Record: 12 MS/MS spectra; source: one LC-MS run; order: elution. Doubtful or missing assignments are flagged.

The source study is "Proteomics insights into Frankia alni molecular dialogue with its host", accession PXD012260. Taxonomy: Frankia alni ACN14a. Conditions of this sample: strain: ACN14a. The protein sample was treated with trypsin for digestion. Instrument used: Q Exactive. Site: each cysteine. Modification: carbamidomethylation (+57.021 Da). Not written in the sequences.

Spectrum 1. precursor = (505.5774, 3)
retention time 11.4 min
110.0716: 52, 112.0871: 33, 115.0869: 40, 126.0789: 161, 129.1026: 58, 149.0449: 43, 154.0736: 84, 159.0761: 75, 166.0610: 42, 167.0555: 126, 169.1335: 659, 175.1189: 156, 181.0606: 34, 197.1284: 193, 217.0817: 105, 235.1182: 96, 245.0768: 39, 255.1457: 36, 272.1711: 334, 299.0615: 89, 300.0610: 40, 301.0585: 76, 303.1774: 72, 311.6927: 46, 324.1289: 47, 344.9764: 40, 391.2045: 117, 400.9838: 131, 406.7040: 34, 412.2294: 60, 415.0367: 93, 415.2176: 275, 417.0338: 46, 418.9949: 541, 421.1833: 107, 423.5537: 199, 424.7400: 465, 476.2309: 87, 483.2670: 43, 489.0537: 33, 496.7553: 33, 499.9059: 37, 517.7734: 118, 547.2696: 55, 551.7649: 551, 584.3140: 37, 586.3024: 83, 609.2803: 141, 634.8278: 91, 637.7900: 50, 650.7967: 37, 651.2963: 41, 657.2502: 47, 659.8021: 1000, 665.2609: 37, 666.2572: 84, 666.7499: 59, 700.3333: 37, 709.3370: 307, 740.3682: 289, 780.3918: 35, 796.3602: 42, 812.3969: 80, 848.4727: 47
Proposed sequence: DEPHADPEKYRR at M+2
Confidence in the match: high, 99%
Matched intensity: 19% | Bond coverage: 6 of 11 | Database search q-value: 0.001
Peak labels: 110.07 (imm. H), 112.09 (imm. R-NH3), 175.12 (y1), 217.08 (a2), 245.08 (b2), 303.18 (y4-NH3^2), 311.69 (y4^2), 391.20 (y9^3), 423.55 (y10^3), 424.74 (y6^2), 517.77 (y8^2), 586.30 (y9^2), 634.83 (y10^2), 848.47 (y6)

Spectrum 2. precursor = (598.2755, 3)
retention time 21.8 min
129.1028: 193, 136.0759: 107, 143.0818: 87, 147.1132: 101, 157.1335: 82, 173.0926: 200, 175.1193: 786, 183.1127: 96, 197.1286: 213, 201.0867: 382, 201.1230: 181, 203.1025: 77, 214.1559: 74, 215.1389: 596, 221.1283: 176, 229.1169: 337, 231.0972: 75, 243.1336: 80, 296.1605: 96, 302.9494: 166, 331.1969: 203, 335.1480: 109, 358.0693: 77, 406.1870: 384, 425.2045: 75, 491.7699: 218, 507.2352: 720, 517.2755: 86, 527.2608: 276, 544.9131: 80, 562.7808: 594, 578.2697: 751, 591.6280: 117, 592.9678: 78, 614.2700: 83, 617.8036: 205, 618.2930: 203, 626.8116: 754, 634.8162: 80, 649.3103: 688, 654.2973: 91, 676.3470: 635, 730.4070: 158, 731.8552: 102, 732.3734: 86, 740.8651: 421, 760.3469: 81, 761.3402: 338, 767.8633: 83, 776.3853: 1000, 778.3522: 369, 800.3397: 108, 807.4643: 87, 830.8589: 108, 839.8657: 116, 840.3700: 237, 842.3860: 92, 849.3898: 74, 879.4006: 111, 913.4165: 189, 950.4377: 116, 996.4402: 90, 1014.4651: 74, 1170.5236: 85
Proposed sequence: IDAQGHGYATEAATACR at M+1
Confidence in the match: high, 99%
Matched intensity: 40% | Bond coverage: 13 of 16 | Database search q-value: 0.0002
Peak labels: 136.08 (imm. Y), 175.12 (y1), 201.12 (a2), 229.12 (b2), 335.15 (y2), 406.19 (y3), 507.24 (y4), 578.27 (y5), 649.31 (y6), 654.30 (y12^2), 760.35 (y7-H2O), 778.35 (y7), 800.34 (b16-H2O^2), 830.86 (y16-H2O^2), 839.87 (y16^2), 840.37 (y16^2 M+1), 842.39 (b8), 879.40 (y8), 913.42 (b9), 950.44 (y9), 1014.47 (b10), 1170.52 (y11)

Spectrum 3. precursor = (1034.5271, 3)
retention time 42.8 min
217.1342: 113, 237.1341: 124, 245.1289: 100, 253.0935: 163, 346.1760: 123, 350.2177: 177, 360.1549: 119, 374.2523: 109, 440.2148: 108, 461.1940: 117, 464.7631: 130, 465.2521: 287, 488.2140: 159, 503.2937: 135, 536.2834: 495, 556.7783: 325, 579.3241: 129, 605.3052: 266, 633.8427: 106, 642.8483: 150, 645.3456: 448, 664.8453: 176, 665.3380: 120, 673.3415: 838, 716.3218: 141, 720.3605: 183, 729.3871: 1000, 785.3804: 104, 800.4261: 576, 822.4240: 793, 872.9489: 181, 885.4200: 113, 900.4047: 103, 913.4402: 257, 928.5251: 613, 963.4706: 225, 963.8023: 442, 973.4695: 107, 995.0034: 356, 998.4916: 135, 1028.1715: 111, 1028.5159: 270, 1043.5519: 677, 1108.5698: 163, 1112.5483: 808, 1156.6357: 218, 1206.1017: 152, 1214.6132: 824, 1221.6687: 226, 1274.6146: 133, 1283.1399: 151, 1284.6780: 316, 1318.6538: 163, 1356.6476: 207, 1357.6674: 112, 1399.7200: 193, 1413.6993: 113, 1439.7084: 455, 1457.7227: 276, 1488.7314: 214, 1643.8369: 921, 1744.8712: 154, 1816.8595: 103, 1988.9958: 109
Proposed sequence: VLHDAHPDLNPFTPFDQIDKAPEEKAR at M+1
Confidence in the match: high, 99%
Matched intensity: 88% | Bond coverage: 20 of 26 | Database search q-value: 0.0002
Peak labels: 217.13 (int(PF-CO)), 245.13 (int(PF)), 253.09 (int(HD)), 346.18 (int(PFT)), 350.22 (b3), 360.15 (int(PFD)), 374.25 (y3), 440.21 (int(PDLN)), 464.76 (y8^2), 465.25 (b4), 488.21 (int(PFDQ)), 503.29 (y4), 536.28 (b5), 556.78 (b10^2), 605.31 (b11^2), 633.84 (y11-H2O^2), 642.85 (y11^2), 645.35 (a6), 673.34 (b6), 716.32 (int(PFDQID)), 720.36 (b13-H2O^2), 729.39 (y6), 800.43 (y7), 822.42 (y14^2), 872.95 (y15^2), 885.42 (b8), 928.53 (y8), 963.47 (y25^3), 963.80 (y25^3 M+1), 995.00 (y17^2), 998.49 (b9), 1028.17 (parent-H2O^3), 1028.52 (parent-NH3^3), 1043.55 (y9), 1108.57 (y19^2), 1112.55 (b10), 1156.64 (y10), 1206.10 (y21-NH3^2), 1214.61 (y21^2), 1274.61 (y22-NH3^2), 1283.14 (y22^2), 1284.68 (y11), 1318.65 (y23^2), 1399.72 (y12), 1439.71 (b13-H2O), 1457.72 (b13), 1643.84 (y14), 1744.87 (y15), 1816.86 (b16), 1989.00 (y17)

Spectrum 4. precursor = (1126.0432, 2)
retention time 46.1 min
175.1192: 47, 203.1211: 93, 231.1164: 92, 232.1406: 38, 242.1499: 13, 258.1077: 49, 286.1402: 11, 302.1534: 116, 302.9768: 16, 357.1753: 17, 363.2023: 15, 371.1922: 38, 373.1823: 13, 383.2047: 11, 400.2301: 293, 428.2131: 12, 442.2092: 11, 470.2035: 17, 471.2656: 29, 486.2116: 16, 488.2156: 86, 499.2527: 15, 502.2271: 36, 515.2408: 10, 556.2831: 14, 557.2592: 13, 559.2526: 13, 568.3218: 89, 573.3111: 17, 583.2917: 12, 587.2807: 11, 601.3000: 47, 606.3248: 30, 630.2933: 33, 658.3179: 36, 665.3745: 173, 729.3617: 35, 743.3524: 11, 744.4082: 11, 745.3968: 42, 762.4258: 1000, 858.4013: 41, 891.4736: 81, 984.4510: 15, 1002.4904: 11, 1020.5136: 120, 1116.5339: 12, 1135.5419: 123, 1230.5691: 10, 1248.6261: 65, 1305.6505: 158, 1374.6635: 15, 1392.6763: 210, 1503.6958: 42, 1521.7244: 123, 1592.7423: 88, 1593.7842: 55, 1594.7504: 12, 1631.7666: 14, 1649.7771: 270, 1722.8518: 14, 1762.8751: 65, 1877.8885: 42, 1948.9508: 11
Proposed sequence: MVAADLGAESGLDEEPPPAPAGR at M+1
Confidence in the match: high, 99%
Matched intensity: 92% | Bond coverage: 20 of 22 | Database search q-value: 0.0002
Peak labels: 175.12 (y1), 203.12 (a2), 231.12 (b2), 232.14 (y2), 242.15 (int(VAA)), 258.11 (int(AAD)), 286.14 (int(DLG)), 302.15 (b3), 357.18 (int(VAAD)), 363.20 (int(PPPA)), 371.19 (int(AADL)), 383.20 (y4-NH3), 400.23 (y4), 470.20 (b5-H2O), 471.27 (y5), 488.22 (b5), 568.32 (y6), 573.31 (a6), 583.29 (b6-H2O), 601.30 (b6), 658.32 (b7), 665.37 (y7), 729.36 (b8), 745.40 (y8-NH3), 762.43 (y8), 858.40 (b9), 891.47 (y9), 984.45 (b11-H2O), 1002.49 (y10-H2O), 1020.51 (y10), 1116.53 (parent-H2O^2), 1135.54 (y11), 1230.57 (b13), 1248.63 (y12), 1305.65 (y13), 1374.66 (y14-H2O), 1392.68 (y14), 1503.70 (y15-H2O), 1521.72 (y15), 1592.74 (y16), 1631.77 (y17-H2O), 1649.78 (y17), 1762.88 (y18), 1877.89 (y19)

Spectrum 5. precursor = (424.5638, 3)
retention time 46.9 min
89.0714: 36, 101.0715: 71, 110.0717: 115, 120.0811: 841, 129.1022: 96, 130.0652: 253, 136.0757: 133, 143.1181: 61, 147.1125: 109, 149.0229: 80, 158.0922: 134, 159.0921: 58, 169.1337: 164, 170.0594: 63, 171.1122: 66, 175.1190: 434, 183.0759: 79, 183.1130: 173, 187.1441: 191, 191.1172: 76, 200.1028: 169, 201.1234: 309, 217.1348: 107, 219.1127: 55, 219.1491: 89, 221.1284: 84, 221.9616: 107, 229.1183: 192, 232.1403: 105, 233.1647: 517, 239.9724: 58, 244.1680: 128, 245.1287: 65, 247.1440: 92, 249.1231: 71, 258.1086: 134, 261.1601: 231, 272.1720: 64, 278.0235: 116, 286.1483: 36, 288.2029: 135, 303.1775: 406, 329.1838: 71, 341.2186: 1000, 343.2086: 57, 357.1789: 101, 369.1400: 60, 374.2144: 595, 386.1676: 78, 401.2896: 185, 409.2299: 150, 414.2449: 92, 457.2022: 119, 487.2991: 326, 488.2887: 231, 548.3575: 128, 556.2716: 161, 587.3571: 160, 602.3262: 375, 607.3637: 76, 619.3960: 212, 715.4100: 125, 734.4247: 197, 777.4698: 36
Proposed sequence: AQADAVLDLAAGR at M+1
Confidence in the match: high, 99%
Matched intensity: 32% | Bond coverage: 10 of 12 | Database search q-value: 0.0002
Peak labels: 101.07 (imm. Q), 158.09 (y1-NH3), 175.12 (y1), 183.08 (b2-NH3), 200.10 (b2), 232.14 (y2), 258.11 (int(ADA)), 286.15 (y3-NH3), 303.18 (y3), 357.18 (int(ADAV)), 369.14 (b4-NH3), 374.21 (y4), 386.17 (b4), 457.20 (b5), 487.30 (y5), 556.27 (b6), 602.33 (y6), 715.41 (y7)

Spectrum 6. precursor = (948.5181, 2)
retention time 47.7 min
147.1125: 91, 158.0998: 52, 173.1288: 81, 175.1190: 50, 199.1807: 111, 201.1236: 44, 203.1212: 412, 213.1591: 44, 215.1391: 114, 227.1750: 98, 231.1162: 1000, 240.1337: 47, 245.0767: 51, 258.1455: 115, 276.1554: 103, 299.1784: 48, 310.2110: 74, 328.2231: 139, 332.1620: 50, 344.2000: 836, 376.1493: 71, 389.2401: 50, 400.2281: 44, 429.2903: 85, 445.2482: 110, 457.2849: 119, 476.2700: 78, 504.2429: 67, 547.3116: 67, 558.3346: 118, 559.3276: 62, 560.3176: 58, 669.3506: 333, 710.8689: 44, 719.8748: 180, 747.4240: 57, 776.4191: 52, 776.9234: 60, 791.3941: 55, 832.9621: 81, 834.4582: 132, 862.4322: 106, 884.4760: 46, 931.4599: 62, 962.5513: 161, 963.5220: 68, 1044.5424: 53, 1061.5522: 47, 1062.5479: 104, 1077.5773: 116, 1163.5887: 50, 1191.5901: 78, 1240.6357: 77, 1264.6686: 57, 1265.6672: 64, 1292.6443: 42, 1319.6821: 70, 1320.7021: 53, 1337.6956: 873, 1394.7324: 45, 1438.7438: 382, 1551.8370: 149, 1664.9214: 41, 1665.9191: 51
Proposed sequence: MVIITPYDKSSLASIEK at M+1
Confidence in the match: high, 99%
Matched intensity: 82% | Bond coverage: 14 of 16 | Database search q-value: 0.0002
Peak labels: 147.11 (y1), 173.13 (int(SL-CO)), 199.18 (int(II-CO)), 201.12 (int(SL)), 203.12 (a2), 213.16 (int(VI)), 215.14 (int(IT)), 227.18 (int(II)), 231.12 (b2), 258.15 (y2-H2O), 276.16 (y2), 310.21 (int(IIT-H2O)), 328.22 (int(IIT)), 344.20 (b3), 376.15 (int(PYD)), 389.24 (y3), 429.29 (a4), 457.28 (b4), 476.27 (y4), 504.24 (int(PYDK)), 547.31 (y5), 558.33 (b5), 669.35 (y12^2), 710.87 (y13-H2O^2), 719.87 (y13^2), 747.42 (y7), 776.42 (y14^2), 776.92 (y14^2 M+1), 832.96 (y15^2), 834.46 (y8), 962.55 (y9), 1044.54 (b9-NH3), 1077.58 (y10), 1240.64 (y11), 1319.68 (y12-H2O), 1337.70 (y12), 1438.74 (y13), 1551.84 (y14), 1664.92 (y15), 1665.92 (y15 M+1)

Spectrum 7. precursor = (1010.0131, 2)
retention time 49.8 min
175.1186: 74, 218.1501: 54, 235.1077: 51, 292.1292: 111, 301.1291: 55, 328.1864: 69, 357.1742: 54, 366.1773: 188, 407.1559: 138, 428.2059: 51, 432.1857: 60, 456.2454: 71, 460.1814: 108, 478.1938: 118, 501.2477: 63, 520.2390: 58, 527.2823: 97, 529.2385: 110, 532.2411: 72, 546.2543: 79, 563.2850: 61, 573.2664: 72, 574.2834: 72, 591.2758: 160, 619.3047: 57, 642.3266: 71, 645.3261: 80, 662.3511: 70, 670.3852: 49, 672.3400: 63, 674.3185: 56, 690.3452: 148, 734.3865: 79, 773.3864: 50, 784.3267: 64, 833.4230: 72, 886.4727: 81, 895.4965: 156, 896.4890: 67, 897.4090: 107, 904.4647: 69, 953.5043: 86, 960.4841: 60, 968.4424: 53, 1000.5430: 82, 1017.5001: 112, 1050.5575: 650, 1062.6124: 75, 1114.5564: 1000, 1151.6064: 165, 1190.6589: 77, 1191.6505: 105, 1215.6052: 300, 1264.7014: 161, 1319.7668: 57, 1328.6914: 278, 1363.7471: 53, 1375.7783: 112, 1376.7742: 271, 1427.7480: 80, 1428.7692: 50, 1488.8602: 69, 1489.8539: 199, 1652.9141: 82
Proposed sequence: AYGADLVLTPGPEGM[Oxidation]AGAIAK at M+1
Confidence in the match: high, 98%
Matched intensity: 57% | Bond coverage: 11 of 20 | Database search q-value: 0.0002
Peak labels: 218.15 (y2), 235.11 (b2), 292.13 (b3), 328.19 (int(DLV)), 357.17 (int(GADL)), 407.16 (int(YGAD)), 460.18 (b5-H2O), 478.19 (b5), 563.29 (a6), 573.27 (b6-H2O), 591.28 (b6), 662.35 (a7), 670.39 (y8-CH4SO), 672.34 (b7-H2O), 690.35 (b7), 734.39 (y8), 886.47 (b9-H2O), 896.49 (y10-CH4SO), 953.50 (y11-CH4SO), 960.48 (y10), 1017.50 (y11), 1050.56 (y12-CH4SO), 1114.56 (y12), 1151.61 (y13-CH4SO), 1215.61 (y13), 1328.69 (y14), 1427.75 (y15)

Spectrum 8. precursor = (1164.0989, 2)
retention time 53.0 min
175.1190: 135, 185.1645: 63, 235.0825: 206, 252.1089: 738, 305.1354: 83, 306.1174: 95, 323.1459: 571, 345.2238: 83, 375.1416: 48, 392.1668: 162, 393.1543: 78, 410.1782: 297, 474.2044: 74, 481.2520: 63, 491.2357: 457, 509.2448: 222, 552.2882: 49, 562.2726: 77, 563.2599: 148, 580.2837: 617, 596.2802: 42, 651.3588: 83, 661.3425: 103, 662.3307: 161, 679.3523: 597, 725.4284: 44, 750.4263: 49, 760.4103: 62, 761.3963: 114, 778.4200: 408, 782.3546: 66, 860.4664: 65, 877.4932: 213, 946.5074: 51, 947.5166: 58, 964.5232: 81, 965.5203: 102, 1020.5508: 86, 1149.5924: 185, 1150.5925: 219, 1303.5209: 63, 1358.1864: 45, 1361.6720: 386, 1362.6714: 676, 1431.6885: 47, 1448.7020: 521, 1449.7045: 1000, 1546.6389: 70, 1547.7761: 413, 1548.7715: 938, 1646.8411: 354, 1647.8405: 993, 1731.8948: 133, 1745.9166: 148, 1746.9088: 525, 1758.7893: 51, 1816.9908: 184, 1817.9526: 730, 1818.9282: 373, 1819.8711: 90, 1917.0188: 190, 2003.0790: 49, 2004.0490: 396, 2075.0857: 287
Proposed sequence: NHASVAVVVSPDEYAQLAEAVR at M+2
Confidence in the match: high, 99%
Matched intensity: 81% | Bond coverage: 13 of 21 | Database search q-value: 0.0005
Peak labels: 175.12 (y1), 235.08 (b2-NH3), 252.11 (b2), 305.14 (b3-H2O), 306.12 (b3-NH3), 323.15 (b3), 345.22 (y3), 392.17 (b4-H2O), 393.15 (b4-NH3), 410.18 (b4), 481.25 (a5), 491.24 (b5-H2O), 509.24 (b5), 552.29 (a6), 562.27 (b6-H2O), 563.26 (b6-NH3), 580.28 (b6), 651.36 (a7), 661.34 (b7-H2O), 662.33 (b7-NH3), 679.35 (b7), 750.43 (a8), 760.41 (b8-H2O), 761.40 (b8-NH3), 778.42 (b8), 860.47 (b9-NH3), 877.49 (b9), 946.51 (b10-H2O), 947.52 (b10-H2O M+1), 964.52 (b10), 965.52 (b10 M+1), 1020.55 (y9), 1149.59 (y10), 1150.59 (y10 M+1), 1361.67 (y12), 1362.67 (y12 M+1), 1431.69 (y13-NH3), 1448.70 (y13), 1449.70 (y13 M+1), 1547.78 (y14), 1548.77 (y14 M+1), 1646.84 (y15), 1647.84 (y15 M+1), 1745.92 (y16), 1746.91 (y16 M+1)

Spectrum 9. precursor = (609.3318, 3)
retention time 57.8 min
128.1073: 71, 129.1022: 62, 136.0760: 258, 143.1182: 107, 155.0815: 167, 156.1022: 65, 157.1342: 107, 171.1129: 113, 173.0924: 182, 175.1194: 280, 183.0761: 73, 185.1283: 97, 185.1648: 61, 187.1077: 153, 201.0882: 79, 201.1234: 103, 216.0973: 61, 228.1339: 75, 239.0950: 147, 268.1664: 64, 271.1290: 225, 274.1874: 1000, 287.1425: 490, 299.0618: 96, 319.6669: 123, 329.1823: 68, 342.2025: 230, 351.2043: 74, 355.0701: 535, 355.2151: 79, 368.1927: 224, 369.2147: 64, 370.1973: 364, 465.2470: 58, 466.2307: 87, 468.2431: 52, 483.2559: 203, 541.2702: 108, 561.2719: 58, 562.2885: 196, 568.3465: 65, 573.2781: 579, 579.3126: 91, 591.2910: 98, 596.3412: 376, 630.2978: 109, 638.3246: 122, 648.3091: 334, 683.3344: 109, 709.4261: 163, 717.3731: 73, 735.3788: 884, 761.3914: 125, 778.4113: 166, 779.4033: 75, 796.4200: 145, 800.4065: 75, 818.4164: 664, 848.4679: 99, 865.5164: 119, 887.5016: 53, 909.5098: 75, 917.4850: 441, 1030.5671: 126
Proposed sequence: EAPGLTNILVGLGW[Oxidation]DVR
Confidence in the match: medium, 75%
Peak labels: 143.12 (int(GL-CO)), 155.08 (int(PG)), 171.11 (int(GL)), 173.09 (a2), 175.12 (y1), 183.08 (b2-H2O), 201.09 (b2), 216.10 (int(TN)), 228.13 (int(NI)), 268.17 (int(PGL)), 274.19 (y2), 287.14 (y4-H2O^2), 329.18 (int(LTN)), 369.21 (int(PGLT)), 468.24 (b5), 483.26 (int(PGLTN)), 573.28 (y4-H2O), 591.29 (y4), 596.34 (int(PGLTNI)), 630.30 (y5-H2O), 648.31 (y5), 683.33 (b7), 761.39 (y6), 778.41 (b8-H2O), 779.40 (b8-NH3), 796.42 (b8), 800.41 (y7-H2O), 818.42 (y7), 909.51 (b9), 917.49 (y8), 1030.57 (y9)

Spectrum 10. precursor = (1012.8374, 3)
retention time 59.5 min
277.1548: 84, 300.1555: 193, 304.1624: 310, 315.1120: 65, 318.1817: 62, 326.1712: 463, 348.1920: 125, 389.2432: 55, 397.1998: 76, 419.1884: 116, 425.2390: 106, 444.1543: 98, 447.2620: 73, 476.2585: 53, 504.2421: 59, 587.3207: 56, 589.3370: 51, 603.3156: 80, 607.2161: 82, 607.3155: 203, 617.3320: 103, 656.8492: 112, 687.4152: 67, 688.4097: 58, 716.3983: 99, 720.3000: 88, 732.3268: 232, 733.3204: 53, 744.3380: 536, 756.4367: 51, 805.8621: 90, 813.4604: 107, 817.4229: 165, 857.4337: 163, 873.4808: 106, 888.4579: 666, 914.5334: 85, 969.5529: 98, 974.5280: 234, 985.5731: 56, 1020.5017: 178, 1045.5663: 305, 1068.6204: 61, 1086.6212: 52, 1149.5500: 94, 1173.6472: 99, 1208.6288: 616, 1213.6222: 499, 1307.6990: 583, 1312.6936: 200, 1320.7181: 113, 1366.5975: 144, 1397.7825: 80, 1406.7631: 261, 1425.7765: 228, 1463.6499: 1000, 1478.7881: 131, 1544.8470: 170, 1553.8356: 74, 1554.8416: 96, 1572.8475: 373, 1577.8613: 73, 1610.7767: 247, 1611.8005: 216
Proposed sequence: AFVRDEVAPLDVLFPGCEYLPLDDER at M+1
Confidence in the match: high, 99%
Matched intensity: 55% | Bond coverage: 13 of 25 | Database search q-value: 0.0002
Peak labels: 277.15 (int(YL)), 300.16 (int(EVA)), 304.16 (y2), 315.11 (int(PGC)), 318.18 (b3), 326.17 (int(PLD)), 419.19 (y3), 425.24 (int(PLDV)), 444.15 (int(PGCE)), 607.22 (int(PGCEY)), 607.32 (b11^2), 656.85 (b12^2), 720.30 (int(PGCEYL)), 732.33 (y12^2), 805.86 (y13^2), 817.42 (b7), 857.43 (y7), 888.46 (b8), 1020.50 (y8), 1149.55 (y9), 1213.62 (b11), 1312.69 (b12), 1366.60 (y11), 1397.78 (a13), 1425.78 (b13), 1463.65 (y12), 1544.85 (a14), 1554.84 (b14-H2O), 1572.85 (b14)

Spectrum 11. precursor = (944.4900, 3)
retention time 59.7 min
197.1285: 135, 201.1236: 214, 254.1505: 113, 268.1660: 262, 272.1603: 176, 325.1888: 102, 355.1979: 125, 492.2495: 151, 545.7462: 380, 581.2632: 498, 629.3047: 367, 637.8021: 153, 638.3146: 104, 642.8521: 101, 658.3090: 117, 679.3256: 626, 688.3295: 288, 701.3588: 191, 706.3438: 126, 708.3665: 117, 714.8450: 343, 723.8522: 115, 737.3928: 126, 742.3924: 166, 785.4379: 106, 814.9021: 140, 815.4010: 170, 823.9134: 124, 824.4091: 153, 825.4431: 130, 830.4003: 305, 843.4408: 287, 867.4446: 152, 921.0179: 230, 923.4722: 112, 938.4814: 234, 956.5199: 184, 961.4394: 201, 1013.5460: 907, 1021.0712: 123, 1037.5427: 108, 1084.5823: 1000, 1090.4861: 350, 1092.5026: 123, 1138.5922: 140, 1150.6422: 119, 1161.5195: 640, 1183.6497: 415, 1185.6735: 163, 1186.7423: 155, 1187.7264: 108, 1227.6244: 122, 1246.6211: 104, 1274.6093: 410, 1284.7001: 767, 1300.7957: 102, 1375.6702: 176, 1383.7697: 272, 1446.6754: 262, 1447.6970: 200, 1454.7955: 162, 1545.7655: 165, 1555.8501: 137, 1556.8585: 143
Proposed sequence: TADRTGVEMEALTAVTVAGLTLHDMVK at M+2
Confidence in the match: high, 99%
Matched intensity: 74% | Bond coverage: 17 of 26 | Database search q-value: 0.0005
Peak labels: 201.12 (int(VT)), 254.15 (int(TAV-H2O)), 272.16 (int(TAV)), 492.25 (y4), 545.75 (b10^2), 581.26 (b11^2), 629.30 (y5), 637.80 (b12^2), 642.85 (y12^2), 679.33 (b13-H2O^2), 688.33 (b13^2), 701.36 (b7), 714.85 (b14-H2O^2), 723.85 (b14^2), 742.39 (y6), 814.90 (b16-H2O^2), 815.40 (b16-NH3^2), 823.91 (b16^2), 824.41 (b16^2 M+1), 830.40 (b8), 843.44 (y7), 956.52 (y8), 961.44 (b9), 1013.55 (y9), 1084.58 (y10), 1090.49 (b10), 1161.52 (b11), 1183.65 (y11), 1274.61 (b12), 1284.70 (y12), 1383.77 (y13), 1446.68 (b14), 1454.80 (y14), 1545.77 (b15), 1555.85 (y15), 1556.86 (y15 M+1)

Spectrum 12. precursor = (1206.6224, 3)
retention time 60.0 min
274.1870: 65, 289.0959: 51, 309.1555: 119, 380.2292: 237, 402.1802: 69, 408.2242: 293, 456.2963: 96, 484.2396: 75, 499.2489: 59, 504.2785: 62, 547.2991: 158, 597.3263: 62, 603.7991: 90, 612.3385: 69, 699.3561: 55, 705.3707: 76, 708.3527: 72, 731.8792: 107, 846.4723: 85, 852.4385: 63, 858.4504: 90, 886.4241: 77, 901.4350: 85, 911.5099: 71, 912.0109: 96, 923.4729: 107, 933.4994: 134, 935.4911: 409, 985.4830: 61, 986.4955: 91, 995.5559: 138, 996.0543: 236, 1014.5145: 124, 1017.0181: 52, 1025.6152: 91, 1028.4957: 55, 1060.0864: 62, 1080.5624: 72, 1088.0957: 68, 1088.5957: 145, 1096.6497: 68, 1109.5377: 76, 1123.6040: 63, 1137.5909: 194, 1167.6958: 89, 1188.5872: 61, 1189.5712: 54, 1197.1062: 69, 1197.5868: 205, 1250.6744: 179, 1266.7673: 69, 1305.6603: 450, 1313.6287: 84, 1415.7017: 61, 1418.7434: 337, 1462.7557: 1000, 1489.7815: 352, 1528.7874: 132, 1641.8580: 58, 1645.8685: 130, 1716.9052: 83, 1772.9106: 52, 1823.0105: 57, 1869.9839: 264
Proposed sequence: GRTPTTSAELCQLILEEAGVAIVPGEAFGTPGFAR at M+2
Confidence in the match: fairly high, 90%
Matched intensity: 32% | Bond coverage: 16 of 34 | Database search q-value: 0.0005
Peak labels: 402.18 (int(LCQ)), 499.25 (b10-NH3^2), 547.30 (y5), 603.80 (y12^2), 705.37 (y7), 708.35 (b13^2), 852.44 (y8), 901.44 (b9), 923.47 (y9), 1014.51 (b10), 1109.54 (y11), 1188.59 (y12-H2O), 1189.57 (y12-NH3), 1305.66 (y13), 1415.70 (b13), 1418.74 (y14), 1489.78 (y15), 1528.79 (b14), 1641.86 (b15), 1645.87 (y17), 1716.91 (y18)